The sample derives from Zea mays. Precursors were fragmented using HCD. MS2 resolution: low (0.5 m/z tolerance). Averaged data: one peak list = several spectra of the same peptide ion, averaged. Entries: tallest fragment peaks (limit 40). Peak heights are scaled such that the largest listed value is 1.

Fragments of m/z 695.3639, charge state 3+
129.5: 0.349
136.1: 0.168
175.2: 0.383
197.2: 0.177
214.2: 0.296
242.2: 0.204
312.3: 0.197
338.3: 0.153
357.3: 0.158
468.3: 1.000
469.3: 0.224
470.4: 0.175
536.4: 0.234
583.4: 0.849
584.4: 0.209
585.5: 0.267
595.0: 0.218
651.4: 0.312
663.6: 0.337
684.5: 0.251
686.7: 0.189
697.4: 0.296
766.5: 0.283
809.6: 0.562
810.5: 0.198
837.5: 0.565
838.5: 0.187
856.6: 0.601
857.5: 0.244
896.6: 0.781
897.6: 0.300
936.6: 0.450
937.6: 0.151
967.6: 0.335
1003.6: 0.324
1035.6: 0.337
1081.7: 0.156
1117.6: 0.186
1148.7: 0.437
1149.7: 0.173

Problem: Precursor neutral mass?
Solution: Mass (neutral) 2083.070 Da, computed as (m/z − 1.00728) × 3.

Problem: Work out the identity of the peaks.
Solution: 175.2 = y1 +R, 312.3 = y2 +H, 468.3 = y4 +GV, 583.4 = y5 +D, 809.6 = y7 +LL, 896.6 = y8 +S, 967.6 = y9 +A, 1081.7 = y10 +N, 129.5 = b2 2+ +KE, 357.3 = b3 +V, 585.5 = b5 +LD, 684.5 = b6 +V, 856.6 = b8 +GD, 1003.6 = b9 +F, 1117.6 = b10 +N, 595.0 = b11 2+ +A, 837.5 = b16 2+, 663.6 = y12-H2O 2+, 469.3 = y4 isotope, 584.4 = y5 isotope, 810.5 = y7 isotope, 857.5 = b8 isotope, 897.6 = y8 isotope

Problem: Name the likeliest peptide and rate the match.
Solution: KEVLDVGDFNASLLDGVHR
How sure: near certain
Not ruled out: none close

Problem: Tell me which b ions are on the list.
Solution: b2, b3, b5, b6, b8, b9, b10, b11 and b16.

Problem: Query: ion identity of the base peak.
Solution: Ion y4 is the peak at m/z 468.3: the last 4 residues (GVHR), charge 1+.

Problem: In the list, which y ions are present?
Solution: y1, y2, y4, y5, y7, y8, y9 and y10.